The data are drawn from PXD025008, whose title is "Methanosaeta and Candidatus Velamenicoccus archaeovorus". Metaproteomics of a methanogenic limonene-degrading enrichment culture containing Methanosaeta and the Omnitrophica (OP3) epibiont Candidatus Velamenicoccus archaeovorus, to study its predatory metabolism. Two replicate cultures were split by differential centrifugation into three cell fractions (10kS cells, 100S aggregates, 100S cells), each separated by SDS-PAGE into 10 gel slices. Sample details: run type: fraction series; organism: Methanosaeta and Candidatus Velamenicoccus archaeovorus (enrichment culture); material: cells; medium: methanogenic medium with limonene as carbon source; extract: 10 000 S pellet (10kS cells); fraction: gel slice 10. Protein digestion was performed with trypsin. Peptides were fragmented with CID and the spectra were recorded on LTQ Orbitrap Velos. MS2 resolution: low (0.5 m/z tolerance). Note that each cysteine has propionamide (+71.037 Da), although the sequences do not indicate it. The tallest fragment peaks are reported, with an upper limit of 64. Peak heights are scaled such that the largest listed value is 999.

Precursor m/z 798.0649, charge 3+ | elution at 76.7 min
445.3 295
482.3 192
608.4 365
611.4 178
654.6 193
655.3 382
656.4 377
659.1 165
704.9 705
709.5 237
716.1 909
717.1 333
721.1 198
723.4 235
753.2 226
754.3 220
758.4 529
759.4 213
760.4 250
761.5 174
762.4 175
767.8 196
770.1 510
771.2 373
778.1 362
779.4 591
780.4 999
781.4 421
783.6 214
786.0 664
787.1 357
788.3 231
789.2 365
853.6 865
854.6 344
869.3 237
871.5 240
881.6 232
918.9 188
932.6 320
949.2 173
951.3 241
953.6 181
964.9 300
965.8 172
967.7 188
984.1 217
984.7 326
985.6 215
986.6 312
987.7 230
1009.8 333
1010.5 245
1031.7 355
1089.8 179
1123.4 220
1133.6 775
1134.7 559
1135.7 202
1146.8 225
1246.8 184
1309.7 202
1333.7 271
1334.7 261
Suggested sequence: VDNN[+0.9840]LVYLVDYVMGSTYANLK
ID confidence: 0.45
Next best: VDN[+0.9840]NLVYLVDYVMGSTYANLK [0.45]
The peaks do not settle the modification site.
Neutral mass: 2391.173 Da
Annotated peaks, taking the likeliest candidate:
445.3  y4
608.4  y5 +Y
709.5  y6 +T
853.6  y8 +GS
984.7  y9 +M
1246.8  y11 +YV
869.3  y15^2
918.9  y16^2 +V
1089.8  y19^2 +NN[+0.9840]L
932.6  b8
1031.7  b9 +V
1309.7  b11 +DY
655.3  b11^2
704.9  b12^2 +V
854.6  y8 13C
985.6  y9 13C